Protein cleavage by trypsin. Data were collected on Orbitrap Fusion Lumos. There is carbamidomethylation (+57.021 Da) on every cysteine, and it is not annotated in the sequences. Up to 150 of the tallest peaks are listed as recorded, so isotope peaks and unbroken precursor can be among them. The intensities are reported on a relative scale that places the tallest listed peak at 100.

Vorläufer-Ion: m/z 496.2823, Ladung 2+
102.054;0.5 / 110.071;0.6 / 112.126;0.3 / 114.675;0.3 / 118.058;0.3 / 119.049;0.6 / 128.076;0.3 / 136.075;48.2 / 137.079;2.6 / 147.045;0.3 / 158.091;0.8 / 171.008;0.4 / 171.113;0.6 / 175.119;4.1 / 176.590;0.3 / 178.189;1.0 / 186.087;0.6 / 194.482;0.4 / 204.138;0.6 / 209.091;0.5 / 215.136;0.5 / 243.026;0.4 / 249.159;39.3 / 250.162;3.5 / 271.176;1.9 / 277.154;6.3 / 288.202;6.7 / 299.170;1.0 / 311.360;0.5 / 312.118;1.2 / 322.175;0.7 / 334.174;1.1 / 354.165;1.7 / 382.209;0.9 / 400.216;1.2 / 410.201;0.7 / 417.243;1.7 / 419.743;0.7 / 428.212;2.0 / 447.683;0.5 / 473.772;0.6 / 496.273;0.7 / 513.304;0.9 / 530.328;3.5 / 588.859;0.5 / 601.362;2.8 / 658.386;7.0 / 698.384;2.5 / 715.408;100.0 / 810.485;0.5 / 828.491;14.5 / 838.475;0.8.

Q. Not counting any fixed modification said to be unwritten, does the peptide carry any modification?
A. No.

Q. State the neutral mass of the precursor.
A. 990.550 Da, from (m/z − 1.00728) × 2.

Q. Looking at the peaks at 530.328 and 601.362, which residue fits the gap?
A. gap=71.034; residue=alanine (A); residue mass=71.037

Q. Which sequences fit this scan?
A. YLGGALELR
Match confidence: confident, 99%

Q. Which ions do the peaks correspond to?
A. 175.119 [y1+], 288.202 [y2+], 417.243 [y3+], 530.328 [y4+], 601.362 [y5+], 658.386 [y6+], 715.408 [y7+], 828.491 [y8+], 277.154 [b2+], 334.174 [b3+], 158.091 [y1-NH3+], 271.176 [y2-NH3+], 400.216 [y3-NH3+], 513.304 [y4-NH3+], 698.384 [y7-NH3+], 810.485 [y8-H2O+], 249.159 [a2+], 171.113 [int. LG], 186.087 [int. GGA], 299.170 [int. LGGA], 102.054 [imm. E], 136.075 [imm. Y], 137.079 [imm. Y isotope], 250.162 [a2+ isotope]

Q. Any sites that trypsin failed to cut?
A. The peptide contains none.

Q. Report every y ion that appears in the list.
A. y1, y2, y3, y4, y5, y6, y7 and y8.

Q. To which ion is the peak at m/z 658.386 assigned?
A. What appears at m/z 658.386 is y6+, namely the last 6 residues (GALELR), charge 1+.

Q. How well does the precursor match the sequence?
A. Compared with the calculated m/z (496.2822), the error amounts to +0.2 ppm.